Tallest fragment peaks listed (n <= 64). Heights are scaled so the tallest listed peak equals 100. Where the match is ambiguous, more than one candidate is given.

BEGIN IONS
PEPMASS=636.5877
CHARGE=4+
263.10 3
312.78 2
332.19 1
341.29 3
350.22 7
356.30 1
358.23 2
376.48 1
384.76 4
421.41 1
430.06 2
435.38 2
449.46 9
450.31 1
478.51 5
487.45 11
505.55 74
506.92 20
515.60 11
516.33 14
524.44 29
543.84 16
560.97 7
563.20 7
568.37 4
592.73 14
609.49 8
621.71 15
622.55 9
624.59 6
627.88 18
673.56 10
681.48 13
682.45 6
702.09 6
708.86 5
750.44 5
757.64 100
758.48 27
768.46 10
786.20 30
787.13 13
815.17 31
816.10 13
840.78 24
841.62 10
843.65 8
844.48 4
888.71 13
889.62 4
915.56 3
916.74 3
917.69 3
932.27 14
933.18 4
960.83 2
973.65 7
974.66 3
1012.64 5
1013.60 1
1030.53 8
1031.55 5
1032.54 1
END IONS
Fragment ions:
ion	m/z
b3	358.23
b7(2+)	384.76
y11(3+) or b8-H2O(2+)	449.46
y13(3+)	505.55
y14(3+)	543.84
b5	568.37
y15(3+)	592.73
y16(3+)	621.71
b12(2+) or y11(2+)	673.56
b6	681.48
b6 13C	682.45
y12(2+)	708.86
b7-H2O	750.44
y13(2+)	757.64
b7	768.46
y14(2+)	815.17
y15(2+)	888.71
b8	915.56
y16(2+)	932.27
b9-H2O	1012.64
b9-H2O 13C	1013.60
b9	1030.53
b9 13C	1031.55
Likeliest peptide: (+57.02)-GSRPLLSFDPAFDELPHYALLK
Confidence: 35%
Measured neutral mass: 2542.322 Da

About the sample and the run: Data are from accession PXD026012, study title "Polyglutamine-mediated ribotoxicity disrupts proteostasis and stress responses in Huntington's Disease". The study covers Homo sapiens and Mus musculus. Recorded for this sample: method: CID, ion trap MS/MS peak list (MaxQuant). The enzyme used for digestion was trypsin. Fragment m/z values are accurate only to about 0.5.